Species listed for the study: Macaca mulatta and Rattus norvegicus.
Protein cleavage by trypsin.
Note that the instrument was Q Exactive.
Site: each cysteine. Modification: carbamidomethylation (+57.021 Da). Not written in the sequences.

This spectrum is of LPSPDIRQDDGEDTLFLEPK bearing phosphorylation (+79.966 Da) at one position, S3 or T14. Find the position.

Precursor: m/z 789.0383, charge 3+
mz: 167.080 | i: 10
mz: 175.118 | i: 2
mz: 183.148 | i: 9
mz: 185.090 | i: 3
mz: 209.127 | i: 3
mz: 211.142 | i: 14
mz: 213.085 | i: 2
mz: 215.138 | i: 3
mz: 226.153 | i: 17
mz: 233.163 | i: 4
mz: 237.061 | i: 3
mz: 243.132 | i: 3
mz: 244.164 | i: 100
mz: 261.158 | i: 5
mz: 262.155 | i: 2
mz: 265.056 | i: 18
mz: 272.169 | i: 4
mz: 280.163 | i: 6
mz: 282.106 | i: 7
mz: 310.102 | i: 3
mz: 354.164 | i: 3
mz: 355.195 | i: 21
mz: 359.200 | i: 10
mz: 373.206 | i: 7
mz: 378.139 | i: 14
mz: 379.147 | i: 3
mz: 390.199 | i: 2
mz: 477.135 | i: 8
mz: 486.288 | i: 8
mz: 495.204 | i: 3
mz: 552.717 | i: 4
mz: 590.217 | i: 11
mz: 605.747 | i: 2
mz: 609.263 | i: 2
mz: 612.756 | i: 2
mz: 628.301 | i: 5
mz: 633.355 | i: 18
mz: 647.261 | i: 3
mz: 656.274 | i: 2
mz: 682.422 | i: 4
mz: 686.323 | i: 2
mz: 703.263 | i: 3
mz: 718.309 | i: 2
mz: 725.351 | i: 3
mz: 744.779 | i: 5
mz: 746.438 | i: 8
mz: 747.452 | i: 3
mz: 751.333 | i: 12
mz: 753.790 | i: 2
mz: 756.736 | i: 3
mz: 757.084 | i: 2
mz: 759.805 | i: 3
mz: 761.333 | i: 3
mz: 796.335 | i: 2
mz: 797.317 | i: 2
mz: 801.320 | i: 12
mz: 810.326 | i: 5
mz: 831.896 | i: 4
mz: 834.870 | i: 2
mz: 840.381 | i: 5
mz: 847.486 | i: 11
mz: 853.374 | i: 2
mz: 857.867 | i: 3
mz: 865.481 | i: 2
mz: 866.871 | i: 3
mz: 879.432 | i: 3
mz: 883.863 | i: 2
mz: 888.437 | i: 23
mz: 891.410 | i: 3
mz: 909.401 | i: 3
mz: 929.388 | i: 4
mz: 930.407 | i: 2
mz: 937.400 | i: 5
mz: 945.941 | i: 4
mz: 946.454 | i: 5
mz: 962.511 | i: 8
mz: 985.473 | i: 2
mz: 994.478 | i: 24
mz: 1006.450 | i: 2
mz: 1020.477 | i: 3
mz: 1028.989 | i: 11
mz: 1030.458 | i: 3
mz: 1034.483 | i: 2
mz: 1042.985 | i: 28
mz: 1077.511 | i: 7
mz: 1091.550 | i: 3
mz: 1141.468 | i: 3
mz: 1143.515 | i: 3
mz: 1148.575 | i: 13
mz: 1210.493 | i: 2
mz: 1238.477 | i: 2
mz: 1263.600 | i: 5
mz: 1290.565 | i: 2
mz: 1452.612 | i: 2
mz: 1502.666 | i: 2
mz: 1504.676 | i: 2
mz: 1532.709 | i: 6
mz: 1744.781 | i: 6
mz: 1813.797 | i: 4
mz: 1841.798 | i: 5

The modified residue is S3: LPS(ph)PDIRQDDGEDTLFLEPK. The fragment evidence, b3 at 378.139, y15++ at 888.437 and y17++ at 994.478, agrees with S3 but not with T14.

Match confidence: 99%
Annotated peaks:
- a2, 183.148
- int. PD-CO, 185.090
- b2, 211.142
- int. PD, 213.085
- int. TL, 215.138
- y2-H2O, 226.153
- int. LF-CO, 233.163
- int. PS(ph)-CO, 237.061
- int. LE, 243.132
- y2, 244.164
- int. LF, 261.158
- int. PS(ph), 265.056
- b3-H3PO4, 280.163
- y3-H2O, 355.195
- y3, 373.206
- b3, 378.139
- int. FLE, 390.199
- int. PS(ph)PD, 477.135
- y4, 486.288
- b5, 590.217
- b10++, 609.263
- y5, 633.355
- int. PDIRQD, 725.351
- y6, 746.438
- y19+++, 751.333
- b13++, 759.805
- b14-H3PO4++, 761.333
- b14-H2O++, 801.320
- b14++, 810.326
- y14++, 831.896
- y7, 847.486
- b15-H2O++, 857.867
- b15++, 866.871
- y15-H2O++, 879.432
- y15++, 888.437
- b16-H3PO4++, 891.410
- y16++, 945.941
- y8, 962.511
- y17-H2O++, 985.473
- y17++, 994.478
- y18-H3PO4++, 1028.989
- y19-H3PO4++, 1077.511
- y9, 1091.550
- y10, 1148.575
- y11, 1263.600